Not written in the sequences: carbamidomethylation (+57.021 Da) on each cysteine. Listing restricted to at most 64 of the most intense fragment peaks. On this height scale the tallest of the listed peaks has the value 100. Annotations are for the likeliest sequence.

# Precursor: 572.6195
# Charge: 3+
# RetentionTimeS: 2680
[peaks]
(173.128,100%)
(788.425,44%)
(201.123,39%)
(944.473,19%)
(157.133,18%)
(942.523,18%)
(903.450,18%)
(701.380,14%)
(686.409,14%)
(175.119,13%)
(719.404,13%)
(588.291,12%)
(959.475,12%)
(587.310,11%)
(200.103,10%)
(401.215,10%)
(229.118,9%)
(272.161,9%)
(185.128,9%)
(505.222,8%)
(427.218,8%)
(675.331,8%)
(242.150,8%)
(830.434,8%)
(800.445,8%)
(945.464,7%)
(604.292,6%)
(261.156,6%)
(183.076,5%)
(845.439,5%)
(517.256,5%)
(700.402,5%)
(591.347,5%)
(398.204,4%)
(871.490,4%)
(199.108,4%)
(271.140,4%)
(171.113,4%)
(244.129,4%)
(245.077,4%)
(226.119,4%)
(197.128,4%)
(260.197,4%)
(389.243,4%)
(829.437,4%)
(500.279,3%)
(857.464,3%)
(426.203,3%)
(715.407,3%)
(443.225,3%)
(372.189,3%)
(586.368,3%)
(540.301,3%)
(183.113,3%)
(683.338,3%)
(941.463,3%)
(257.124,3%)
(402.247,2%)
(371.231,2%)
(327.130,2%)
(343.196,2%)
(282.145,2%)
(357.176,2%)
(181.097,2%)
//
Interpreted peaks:
* 261.156 = y2+ +NK
* 505.222 = y4+ +DE
* 604.292 = y5+ +V
* 675.331 = y6+ +A
* 845.439 = y8+ +GL
* 200.103 = b2+ +AQ
* 271.140 = b3+ +A
* 443.225 = b5+ +AT
* 244.129 = y2-NH3+
* 372.189 = y3-H2O+
* 183.076 = b2-NH3+
* 426.203 = b5-NH3+
Shortlist:
#1 AQAATPTTEGLAVDENK: 0.99
Modified residues: none
Chemical formula: C71H118N20O29
Mass error: -0.4 ppm
Cleavages seen: 8 of 16
Residues the ladder does not order: A1-Q2, A4-T5, P6-E9, G10-L11, D14-E15, N16-K17
Likely also present: TVAANPTVEIK/2 at m/z 571.82, with b2+ 201.123, y2+ 260.197, b3+ 272.161, b4+ 343.196, y3+ 389.243, y6+ 686.409, y8+ 871.490, y9+ 942.523

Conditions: Biological source: Cupriavidus metallidurans CH34. Conditions of this sample: medium: Tris-buffered mineral salt medium with sodium gluconate. The digestion used trypsin. The spectra come from Orbitrap Exploris 480, and fragmentation was by HCD.